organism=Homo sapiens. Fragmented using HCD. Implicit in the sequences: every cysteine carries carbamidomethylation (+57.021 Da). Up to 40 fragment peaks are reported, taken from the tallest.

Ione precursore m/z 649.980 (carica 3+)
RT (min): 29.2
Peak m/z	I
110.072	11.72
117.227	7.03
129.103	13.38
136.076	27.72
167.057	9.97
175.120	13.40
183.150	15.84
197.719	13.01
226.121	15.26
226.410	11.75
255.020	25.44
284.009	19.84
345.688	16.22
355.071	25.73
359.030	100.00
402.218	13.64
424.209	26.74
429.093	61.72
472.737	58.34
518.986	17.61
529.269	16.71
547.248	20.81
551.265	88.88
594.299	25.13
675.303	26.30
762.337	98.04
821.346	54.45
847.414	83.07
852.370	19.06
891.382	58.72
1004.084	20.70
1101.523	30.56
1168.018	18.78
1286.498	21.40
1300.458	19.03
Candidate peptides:
* DKHSHLEPLESQEQDR [0.90]
Modified residues: none; Monoisotopic mass: 1946.9082 Da; Explained intensity: 50%; Bonds covered: 7 of 15; Protein: Transcription factor ETV7 (ETV7, Q9Y603); Taxon: Homo sapiens; Observed mass: 1946.918 Da
Interpreted peaks:
  110.072 H immonium
  175.120 y1
  226.121 b2-H2O
  424.209 b7^2+
  472.737 b8^2+
  529.269 b9^2+
  547.248 y4
  551.265 y9^2+
  675.303 y5
  762.337 y6
  847.414 b7
  891.382 y7
  1101.523 y9